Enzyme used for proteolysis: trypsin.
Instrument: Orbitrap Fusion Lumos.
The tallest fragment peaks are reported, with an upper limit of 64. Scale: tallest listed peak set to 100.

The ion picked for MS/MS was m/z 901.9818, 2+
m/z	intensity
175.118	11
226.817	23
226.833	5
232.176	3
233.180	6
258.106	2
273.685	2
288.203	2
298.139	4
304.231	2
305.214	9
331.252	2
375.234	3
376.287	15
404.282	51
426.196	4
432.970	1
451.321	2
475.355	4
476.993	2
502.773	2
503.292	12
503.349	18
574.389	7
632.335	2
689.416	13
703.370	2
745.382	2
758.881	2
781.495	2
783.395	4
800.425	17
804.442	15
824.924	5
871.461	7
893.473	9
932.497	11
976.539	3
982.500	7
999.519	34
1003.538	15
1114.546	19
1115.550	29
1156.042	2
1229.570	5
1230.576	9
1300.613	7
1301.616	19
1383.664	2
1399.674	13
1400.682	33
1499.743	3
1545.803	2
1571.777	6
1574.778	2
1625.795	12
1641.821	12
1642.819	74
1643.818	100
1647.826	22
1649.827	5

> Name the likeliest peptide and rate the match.
(+304.21)-VVADDQAPAEQSLR
Match probability: 99%

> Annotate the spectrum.
175.12 (y1); 258.11 (internal EQ); 288.20 (y2); 298.14 (internal PAE); 305.21 (intact tag); 375.23 (y3); 376.29 (a1); 404.28 (b1); 426.20 (internal PAEQ); 475.36 (a2); 503.29 (y4); 503.35 (b2); 574.39 (b3); 632.34 (y5); 689.42 (b4); 703.37 (y6); 783.40 (y7-NH3); 800.43 (y7); 804.44 (b5); 871.46 (y8); 893.47 (precursor-NH3++); 932.50 (b6); 982.50 (y9-NH3); 999.52 (y9); 1003.54 (b7); 1114.55 (y10); 1229.57 (y11); 1300.61 (y12); 1399.67 (y13)

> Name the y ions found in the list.
y1, y2, y3, y4, y5, y6, y7, y8, y9, y10, y11, y12 and y13.

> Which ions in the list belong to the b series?
b1, b2, b3, b4, b5, b6 and b7.

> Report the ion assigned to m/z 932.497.
At m/z 932.497: b6, corresponding to the first 6 residues (VVADDQ), charge 1+.